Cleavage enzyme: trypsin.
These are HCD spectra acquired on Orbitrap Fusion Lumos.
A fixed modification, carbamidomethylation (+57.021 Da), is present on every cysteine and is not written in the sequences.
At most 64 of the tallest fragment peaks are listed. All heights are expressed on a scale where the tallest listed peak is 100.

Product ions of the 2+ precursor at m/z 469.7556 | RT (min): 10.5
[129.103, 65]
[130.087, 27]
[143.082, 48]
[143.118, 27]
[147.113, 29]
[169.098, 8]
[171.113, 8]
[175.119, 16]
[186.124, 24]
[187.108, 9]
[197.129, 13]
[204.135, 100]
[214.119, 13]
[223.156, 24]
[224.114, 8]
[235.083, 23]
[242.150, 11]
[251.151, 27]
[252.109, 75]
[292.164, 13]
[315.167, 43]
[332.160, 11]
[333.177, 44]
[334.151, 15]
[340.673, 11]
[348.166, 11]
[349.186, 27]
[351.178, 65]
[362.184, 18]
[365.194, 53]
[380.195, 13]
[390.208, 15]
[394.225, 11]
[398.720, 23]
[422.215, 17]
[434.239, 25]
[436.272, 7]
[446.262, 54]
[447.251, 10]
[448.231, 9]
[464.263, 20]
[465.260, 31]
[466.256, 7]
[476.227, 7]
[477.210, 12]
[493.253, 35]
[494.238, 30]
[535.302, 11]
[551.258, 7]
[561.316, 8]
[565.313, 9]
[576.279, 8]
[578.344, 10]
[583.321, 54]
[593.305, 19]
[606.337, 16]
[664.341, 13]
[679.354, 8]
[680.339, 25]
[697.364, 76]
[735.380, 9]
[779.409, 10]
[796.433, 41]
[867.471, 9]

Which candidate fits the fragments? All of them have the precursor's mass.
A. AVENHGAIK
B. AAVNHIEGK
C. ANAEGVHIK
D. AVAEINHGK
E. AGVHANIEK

B
Looking at matched b and y ions, we get 5 for A, 17 for B, 3 for C, 9 for D and 4 for E.

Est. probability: 99%
Peak labels:
y1 147.113
y2 204.135
y3 333.177
y4 446.262
y5 583.321
y5++ 292.164
y6 697.364
y6++ 349.186
y7 796.433
y7++ 398.720
y8 867.471
y8++ 434.239
b2 143.082
b3 242.150
b5 493.253
b6 606.337
b7 735.380
y1-H2O 129.103
y1-NH3 130.087
y2-H2O 186.124
y2-NH3 187.108
y3-H2O 315.167
y5-H2O 565.313
y6-H2O 679.354
y6-NH3 680.339
y6-NH3++ 340.673
y7-NH3 779.409
y7-NH3++ 390.208
b5-NH3 476.227
a5 465.260
a6 578.344
int AV-CO 143.118
int AV 171.113
int VN 214.119
int HI-CO 223.156
int NH-CO 224.114
int HI 251.151
int NH 252.109
int VNH 351.178
int HIE-H2O 362.184
int NHI 365.194
int HIE 380.195
int AVNH 422.215
int VNHI 464.263
int NHIE 494.238